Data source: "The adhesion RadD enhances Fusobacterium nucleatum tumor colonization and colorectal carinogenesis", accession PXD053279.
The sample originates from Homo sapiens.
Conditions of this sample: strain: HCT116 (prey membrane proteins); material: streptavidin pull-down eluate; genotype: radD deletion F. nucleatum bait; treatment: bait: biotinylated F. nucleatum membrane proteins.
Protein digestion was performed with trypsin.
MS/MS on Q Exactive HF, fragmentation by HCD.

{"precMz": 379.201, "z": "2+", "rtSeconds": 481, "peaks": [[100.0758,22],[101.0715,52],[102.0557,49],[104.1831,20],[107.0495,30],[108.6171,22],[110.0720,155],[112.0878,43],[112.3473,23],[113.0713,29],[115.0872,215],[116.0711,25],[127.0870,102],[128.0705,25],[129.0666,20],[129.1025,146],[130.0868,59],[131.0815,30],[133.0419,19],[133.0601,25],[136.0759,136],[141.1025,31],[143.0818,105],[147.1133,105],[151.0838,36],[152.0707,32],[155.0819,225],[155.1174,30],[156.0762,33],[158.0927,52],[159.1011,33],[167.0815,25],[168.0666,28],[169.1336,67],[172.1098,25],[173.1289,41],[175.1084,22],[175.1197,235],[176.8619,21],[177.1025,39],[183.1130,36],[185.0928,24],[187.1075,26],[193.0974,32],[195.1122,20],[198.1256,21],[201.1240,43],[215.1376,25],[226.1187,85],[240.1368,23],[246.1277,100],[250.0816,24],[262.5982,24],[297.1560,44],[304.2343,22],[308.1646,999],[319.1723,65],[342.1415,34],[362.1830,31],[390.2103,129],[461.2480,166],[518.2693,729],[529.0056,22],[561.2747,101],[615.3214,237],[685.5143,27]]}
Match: AAPGAAGSR
Confidence: confident, 99%
Modified residues: none
Share of listed intensity explained: 64%
Bonds covered: 6 of 8
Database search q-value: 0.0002
Organism: Homo sapiens
Observed mass: 756.387 Da
Labelled peaks: y7^2+ 308.16, y6 518.27, y7 615.32, y1 175.12, internal-PG 155.08, a2 115.09, y5 461.25, y4 390.21, b2 143.08, internal-PG-28 127.09, internal-APG 226.12, y3 319.17, y1-17 158.09, internal-GA-28 101.07, b4 297.16, imm. R-17 112.09, b3 240.14, internal-GA 129.07